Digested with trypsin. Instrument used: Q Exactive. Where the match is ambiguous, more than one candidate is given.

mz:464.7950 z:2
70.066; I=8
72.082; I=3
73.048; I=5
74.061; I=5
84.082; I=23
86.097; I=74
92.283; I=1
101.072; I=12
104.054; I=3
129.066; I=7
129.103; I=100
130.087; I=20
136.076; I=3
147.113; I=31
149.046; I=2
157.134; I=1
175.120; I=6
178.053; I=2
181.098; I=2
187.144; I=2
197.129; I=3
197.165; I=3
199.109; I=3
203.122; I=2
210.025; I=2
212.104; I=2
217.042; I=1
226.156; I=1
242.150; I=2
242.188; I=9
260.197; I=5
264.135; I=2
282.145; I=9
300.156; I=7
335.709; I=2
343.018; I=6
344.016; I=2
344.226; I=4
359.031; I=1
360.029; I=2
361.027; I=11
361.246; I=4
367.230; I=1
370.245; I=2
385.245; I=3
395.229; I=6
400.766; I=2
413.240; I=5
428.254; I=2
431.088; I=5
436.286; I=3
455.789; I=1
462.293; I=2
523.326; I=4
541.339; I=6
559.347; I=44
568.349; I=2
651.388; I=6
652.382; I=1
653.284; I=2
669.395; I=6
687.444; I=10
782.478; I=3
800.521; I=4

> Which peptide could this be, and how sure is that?
GALKPTTIK, 0.99

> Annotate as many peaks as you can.
129.103 y1-H2O, 86.097 imm L/I, 559.347 y5, 147.113 y1, 84.082 imm K-NH3, 130.087 y1-NH3, 101.072 a2, 687.444 y6, 242.188 y2-H2O, 282.145 internal PTT-H2O, 70.066 imm P, 300.156 internal PTT, 129.066 b2, 541.339 y5-H2O, 669.395 b7, 651.388 b7-H2O, 260.197 y2, 413.240 internal PTTI, 74.061 imm T, 361.246 y3, 344.226 y6++, 800.521 y7, 436.286 y8++, 199.109 internal PT, 782.478 b8, 462.293 y4, 568.349 b6, 242.150 b3, 400.766 y7++, 428.254 internal KPTT, 335.709 y6-NH3++, 181.098 internal PT-H2O, 370.245 b4, 226.156 internal KP, 455.789 p-H2O++